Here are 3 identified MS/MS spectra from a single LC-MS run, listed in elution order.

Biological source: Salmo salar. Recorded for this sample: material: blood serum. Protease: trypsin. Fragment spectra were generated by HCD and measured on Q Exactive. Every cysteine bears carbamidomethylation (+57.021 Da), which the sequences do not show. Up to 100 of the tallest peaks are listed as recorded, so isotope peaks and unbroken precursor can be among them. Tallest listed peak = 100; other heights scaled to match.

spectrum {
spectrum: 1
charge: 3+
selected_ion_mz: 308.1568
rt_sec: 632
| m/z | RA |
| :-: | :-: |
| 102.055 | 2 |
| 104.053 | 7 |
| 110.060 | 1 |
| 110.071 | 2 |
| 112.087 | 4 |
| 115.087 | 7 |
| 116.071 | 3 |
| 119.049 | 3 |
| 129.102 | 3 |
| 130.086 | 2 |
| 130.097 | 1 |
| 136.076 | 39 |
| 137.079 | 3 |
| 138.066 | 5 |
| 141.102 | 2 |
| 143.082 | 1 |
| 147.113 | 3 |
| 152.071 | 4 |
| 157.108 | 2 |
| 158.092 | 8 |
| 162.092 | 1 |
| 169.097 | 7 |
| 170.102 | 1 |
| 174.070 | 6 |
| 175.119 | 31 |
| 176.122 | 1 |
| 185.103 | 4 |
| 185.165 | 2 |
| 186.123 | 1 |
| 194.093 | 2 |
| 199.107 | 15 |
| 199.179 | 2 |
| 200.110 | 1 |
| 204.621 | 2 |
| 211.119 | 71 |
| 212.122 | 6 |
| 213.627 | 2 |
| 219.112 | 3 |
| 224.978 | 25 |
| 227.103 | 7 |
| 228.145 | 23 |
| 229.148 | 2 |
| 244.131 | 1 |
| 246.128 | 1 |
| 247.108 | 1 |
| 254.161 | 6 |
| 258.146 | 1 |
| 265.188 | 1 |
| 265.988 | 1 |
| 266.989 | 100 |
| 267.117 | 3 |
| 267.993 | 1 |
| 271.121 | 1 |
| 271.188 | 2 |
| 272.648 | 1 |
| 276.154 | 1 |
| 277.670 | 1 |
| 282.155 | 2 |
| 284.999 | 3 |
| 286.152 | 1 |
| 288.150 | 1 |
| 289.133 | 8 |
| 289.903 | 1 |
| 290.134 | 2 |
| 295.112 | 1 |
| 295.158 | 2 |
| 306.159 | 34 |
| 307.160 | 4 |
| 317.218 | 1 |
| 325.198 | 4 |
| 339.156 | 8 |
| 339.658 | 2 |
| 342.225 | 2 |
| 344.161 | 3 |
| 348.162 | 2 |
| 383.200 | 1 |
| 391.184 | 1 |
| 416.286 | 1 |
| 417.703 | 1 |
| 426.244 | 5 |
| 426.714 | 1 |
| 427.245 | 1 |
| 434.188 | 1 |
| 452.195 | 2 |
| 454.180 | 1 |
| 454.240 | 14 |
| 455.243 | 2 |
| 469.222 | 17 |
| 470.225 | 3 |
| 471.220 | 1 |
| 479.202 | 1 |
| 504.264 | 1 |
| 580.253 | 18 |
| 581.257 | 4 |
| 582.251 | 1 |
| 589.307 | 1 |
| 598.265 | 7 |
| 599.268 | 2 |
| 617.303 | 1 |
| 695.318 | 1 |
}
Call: ARPEYMR
Reliability: 0.99
Modified residues: none; Elemental formula: C39H63N13O11S; Mass error: -0.5 ppm; Cleavages seen: 5 of 6
Identified fragments: y(1) at 175.12, y(2) at 306.16, y(3) at 469.22, y(4) at 598.27, y(5) at 695.32, y(5)^2 at 348.16, b(2) at 228.15, b(3) at 325.20, b(4) at 454.24, b(5) at 617.30, y(1)-H2O at 157.11, y(1)-NH3 at 158.09, y(2)-H2O at 288.15, y(2)-NH3 at 289.13, y(3)-NH3 at 452.20, y(4)-H2O at 580.25, y(5)-H2O^2 at 339.16, y(6)-NH3^2 at 417.70, b(2)-NH3 at 211.12, b(4)-NH3^2 at 219.11, a(4) at 426.24, a(5) at 589.31, internal PE-CO at 199.11, internal PE at 227.10, internal RP at 254.16, internal YM-CO at 267.12, internal YM at 295.11, internal RPE at 383.20, imm. E at 102.06, imm. M at 104.05, imm. R-NH3 at 112.09, imm. Y at 136.08, imm. Y+i at 137.08, y(1)+i at 176.12, internal PE-CO+i at 200.11, b(2)-NH3+i at 212.12, b(2)+i at 229.15, y(2)-NH3+i at 290.13, y(2)+i at 307.16, y(5)-H2O^2+i at 339.66, a(4)+i at 427.25, b(4)+i at 455.24, y(3)+i at 470.23, y(4)-H2O+i at 581.26, y(4)+i at 599.27

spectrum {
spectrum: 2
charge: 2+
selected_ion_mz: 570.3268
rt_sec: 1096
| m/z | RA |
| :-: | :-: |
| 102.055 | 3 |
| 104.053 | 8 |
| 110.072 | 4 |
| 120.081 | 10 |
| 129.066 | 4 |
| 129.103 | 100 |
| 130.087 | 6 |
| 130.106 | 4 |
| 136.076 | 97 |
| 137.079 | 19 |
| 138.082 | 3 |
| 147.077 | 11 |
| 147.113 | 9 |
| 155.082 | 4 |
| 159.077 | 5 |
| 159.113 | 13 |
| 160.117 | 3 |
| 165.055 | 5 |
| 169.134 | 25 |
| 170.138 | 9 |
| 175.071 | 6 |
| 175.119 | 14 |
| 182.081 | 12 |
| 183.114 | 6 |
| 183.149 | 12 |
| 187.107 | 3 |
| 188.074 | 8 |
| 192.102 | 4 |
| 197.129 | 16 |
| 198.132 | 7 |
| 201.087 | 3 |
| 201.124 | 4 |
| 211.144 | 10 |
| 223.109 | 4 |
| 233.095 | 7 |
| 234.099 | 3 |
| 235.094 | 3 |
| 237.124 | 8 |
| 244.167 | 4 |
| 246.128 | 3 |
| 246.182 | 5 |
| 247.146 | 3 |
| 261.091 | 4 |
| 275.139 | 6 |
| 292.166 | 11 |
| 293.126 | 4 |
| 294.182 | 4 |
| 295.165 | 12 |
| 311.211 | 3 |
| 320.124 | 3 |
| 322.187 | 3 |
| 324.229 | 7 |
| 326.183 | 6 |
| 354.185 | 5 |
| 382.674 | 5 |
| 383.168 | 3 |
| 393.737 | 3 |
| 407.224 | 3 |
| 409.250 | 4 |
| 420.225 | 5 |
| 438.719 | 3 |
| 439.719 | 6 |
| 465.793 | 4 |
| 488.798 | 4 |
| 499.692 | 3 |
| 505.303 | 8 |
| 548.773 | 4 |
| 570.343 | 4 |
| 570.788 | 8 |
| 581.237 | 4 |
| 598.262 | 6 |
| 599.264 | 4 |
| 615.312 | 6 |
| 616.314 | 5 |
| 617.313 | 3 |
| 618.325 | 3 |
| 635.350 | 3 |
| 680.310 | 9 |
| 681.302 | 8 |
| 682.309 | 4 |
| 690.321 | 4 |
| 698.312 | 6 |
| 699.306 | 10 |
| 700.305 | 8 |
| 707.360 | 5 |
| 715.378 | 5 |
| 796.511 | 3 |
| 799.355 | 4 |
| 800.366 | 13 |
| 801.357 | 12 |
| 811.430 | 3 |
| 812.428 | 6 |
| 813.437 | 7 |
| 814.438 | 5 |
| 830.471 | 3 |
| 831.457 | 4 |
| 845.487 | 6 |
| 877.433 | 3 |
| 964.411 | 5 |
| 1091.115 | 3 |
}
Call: YKQSKPILY
Reliability: 0.85
Modified residues: none; Elemental formula: C55H86N12O14; Mass error: +0.4 ppm; Cleavages seen: 6 of 8
Identified fragments: y(1) at 182.08, y(2) at 295.17, y(4) at 505.30, y(8)^2 at 488.80, b(2) at 292.17, b(3) at 420.23, b(5) at 635.35, b(7) at 845.49, y(7)-H2O at 830.47, y(7)-NH3 at 831.46, b(2)-NH3 at 275.14, b(5)-NH3 at 618.33, b(6)-NH3 at 715.38, internal PIL at 324.23, imm. Y at 136.08, imm. Y+i at 137.08, imm. Y+2i at 138.08

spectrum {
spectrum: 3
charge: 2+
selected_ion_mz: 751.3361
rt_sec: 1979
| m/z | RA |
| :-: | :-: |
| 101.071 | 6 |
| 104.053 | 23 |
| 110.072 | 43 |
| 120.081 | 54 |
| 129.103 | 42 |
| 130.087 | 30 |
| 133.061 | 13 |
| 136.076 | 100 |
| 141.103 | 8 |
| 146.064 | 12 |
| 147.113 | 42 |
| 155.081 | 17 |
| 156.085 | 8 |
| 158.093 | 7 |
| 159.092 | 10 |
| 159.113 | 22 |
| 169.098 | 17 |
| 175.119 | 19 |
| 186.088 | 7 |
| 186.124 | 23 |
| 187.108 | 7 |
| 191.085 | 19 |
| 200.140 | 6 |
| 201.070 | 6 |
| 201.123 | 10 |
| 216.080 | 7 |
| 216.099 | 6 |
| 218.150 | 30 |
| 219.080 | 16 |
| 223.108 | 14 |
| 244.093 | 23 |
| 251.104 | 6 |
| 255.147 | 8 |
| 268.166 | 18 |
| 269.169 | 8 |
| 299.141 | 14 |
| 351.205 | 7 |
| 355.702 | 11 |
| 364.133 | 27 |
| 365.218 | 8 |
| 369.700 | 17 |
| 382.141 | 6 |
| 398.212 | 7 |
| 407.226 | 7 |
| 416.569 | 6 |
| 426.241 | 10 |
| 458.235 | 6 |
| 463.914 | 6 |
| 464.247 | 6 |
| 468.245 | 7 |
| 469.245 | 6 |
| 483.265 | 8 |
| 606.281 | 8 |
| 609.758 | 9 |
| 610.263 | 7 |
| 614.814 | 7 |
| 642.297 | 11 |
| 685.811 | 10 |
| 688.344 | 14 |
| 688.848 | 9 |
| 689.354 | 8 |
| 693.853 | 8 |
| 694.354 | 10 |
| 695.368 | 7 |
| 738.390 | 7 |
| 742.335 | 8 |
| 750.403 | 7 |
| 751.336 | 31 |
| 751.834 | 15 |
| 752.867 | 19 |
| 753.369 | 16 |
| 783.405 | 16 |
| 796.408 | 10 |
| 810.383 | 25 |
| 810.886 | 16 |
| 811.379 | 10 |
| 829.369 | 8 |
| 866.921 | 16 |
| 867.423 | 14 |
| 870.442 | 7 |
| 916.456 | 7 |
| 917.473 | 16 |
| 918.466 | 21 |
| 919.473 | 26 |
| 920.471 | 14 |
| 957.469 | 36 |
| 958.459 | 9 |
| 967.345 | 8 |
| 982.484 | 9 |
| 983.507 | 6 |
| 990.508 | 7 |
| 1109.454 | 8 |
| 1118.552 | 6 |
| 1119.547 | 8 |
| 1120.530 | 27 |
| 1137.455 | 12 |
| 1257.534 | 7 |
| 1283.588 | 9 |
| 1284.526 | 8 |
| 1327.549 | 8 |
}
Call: MSYYSSPEVAFAK + a sodium ion in place of a proton (+21.982 Da) (site open)
Reliability: 0.90
Protein's organism: Salmo salar
Identified fragments: y(1) at 147.11, y(2) at 218.15, y(3) at 365.22, y(7) at 783.41, y(8) at 870.44, y(9) at 957.47, y(10) at 1120.53, y(11) at 1283.59, y(11)^2 at 642.30, y(12)^2 at 685.81, b(2) at 219.08, b(3) at 382.14, b(8) at 967.35, b(10) at 1137.46, b(11) at 1284.53, y(1)-H2O at 129.10, y(1)-NH3 at 130.09, y(2)-H2O at 200.14, y(2)-NH3 at 201.12, b(2)-H2O at 201.07, b(3)-H2O at 364.13, a(2) at 191.09, a(10) at 1109.45, prec-H2O^2 at 742.34, prec^2 at 751.34, internal SY-CO at 223.11, internal SY at 251.10, imm. M at 104.05, imm. F at 120.08, imm. Y at 136.08, prec^2+i at 751.83